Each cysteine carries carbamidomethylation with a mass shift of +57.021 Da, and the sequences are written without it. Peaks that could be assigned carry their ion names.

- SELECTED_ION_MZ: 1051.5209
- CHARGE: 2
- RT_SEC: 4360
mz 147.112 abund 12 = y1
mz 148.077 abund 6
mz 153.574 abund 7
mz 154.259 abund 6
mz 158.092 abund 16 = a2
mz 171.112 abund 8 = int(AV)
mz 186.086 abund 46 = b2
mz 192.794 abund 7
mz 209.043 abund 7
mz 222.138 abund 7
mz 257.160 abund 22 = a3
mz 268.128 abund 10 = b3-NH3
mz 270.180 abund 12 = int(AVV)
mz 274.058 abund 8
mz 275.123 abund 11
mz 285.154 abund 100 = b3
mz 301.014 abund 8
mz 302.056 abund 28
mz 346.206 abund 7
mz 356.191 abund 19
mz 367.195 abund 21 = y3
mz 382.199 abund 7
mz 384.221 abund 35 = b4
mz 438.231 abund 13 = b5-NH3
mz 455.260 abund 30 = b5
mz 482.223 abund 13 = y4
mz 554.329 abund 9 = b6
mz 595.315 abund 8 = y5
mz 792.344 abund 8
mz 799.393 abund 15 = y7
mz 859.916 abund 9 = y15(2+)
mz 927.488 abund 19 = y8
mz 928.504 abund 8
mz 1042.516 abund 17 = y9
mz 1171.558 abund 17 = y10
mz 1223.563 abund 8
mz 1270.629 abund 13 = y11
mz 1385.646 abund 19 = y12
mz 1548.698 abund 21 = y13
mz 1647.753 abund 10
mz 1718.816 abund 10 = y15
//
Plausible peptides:
1. NAVVAVYDVEDKGFIDGYK: near certain, 99%
Protein match: Rhamnogalacturonan lyase domain-containing protein (NITMOv2_3655, A0A0K2GHF5)
Protein positions: 85-103
Protein's organism: Nitrospira moscoviensis
Precursor neutral mass: 2101.027 Da
Residues whose order the peaks leave open: N1-A2, G13-F14, G17-Y18

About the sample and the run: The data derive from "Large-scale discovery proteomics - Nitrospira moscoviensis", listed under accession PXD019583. The specimen is from Nitrospira moscoviensis. Conditions of this sample: run type: fraction series; strain: M-1; genome: NZ_CP011801.1; material: cells; medium: NOB mineral salts medium with nitrite; setting: membrane bioreactor, steady state; extract: soluble protein fraction, high pH reversed-phase fractionated; fraction: high pH fraction 8. Cleavage enzyme: trypsin. MS used: Q Exactive.